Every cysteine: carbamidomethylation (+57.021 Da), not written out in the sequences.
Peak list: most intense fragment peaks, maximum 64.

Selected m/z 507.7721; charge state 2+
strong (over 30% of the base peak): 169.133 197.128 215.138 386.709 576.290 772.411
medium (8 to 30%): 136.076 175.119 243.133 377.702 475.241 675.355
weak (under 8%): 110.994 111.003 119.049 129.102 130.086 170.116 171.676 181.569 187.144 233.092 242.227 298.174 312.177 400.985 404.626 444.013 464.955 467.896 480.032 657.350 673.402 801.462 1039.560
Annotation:
136.08	Y immonium
169.13	int. PV-CO
175.12	y1
197.13	int. PV
215.14	a2
243.13	b2
298.17	int. PVT
312.18	y2
377.70	y6-H2O^2+
386.71	y6^2+
475.24	y3
576.29	y4
657.35	y5-H2O
675.36	y5
772.41	y6
Proposed sequence: LEPVTYHR (confident, 99%)
Calculated mass: 1013.5294 Da
Explained intensity: 86%
Protein match: Rho-related GTP-binding protein RhoD (RHOD, O00212)
Species: Homo sapiens
Order not fixed by the main ion series: L1-E2

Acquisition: The origin of the sample is Homo sapiens. The fragmentation method was HCD.